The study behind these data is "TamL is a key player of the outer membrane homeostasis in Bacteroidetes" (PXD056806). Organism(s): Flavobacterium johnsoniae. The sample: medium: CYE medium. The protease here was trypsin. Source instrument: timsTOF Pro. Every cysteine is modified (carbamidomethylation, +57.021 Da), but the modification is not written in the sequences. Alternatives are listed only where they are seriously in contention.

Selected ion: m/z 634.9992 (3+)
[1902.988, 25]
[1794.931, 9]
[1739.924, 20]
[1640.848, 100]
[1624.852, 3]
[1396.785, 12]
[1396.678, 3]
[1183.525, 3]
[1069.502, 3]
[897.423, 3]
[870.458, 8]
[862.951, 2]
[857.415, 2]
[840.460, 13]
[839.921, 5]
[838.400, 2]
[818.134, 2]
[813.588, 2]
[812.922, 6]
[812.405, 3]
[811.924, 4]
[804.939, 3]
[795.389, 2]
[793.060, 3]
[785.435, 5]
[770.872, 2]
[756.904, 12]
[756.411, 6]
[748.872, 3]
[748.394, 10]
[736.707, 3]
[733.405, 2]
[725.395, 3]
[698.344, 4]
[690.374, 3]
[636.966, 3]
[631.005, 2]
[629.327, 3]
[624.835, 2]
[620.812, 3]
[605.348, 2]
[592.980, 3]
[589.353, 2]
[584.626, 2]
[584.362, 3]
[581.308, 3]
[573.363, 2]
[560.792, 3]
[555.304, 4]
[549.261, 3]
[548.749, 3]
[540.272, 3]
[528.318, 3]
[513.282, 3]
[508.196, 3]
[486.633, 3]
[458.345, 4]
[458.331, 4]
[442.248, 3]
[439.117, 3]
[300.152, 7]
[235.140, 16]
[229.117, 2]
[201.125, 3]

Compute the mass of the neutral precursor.
1901.976 Da = 3 × (m/z − 1.00728).

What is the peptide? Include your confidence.
1. YVEDNDIIRPDDLVVK (prob. 0.99)

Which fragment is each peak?
y14 = 1640.848 | prec = 1902.988 | y15 = 1739.924 | a2 = 235.140 | y12 = 1396.785 | y15^2 = 870.458 | y13^2 = 756.411 | y7 = 785.435 | y4 = 458.331 | y14-H2O^2 = 811.924 | int. VE-CO = 201.125 | y14-NH3^2 = 812.405 | y12-NH3^2 = 690.374 | prec-NH3^3 = 629.327 | int. PDDLV = 540.272 | y10^2 = 584.362 | int. VE = 229.117 | b13-H2O^2 = 770.872 | y5 = 573.363

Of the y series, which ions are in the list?
y4, y5, y7, y10, y12, y13, y14 and y15.

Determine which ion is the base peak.
Peak at m/z 1640.848, assigned y14: the last 14 residues (EDNDIIRPDDLVVK), charge 1+.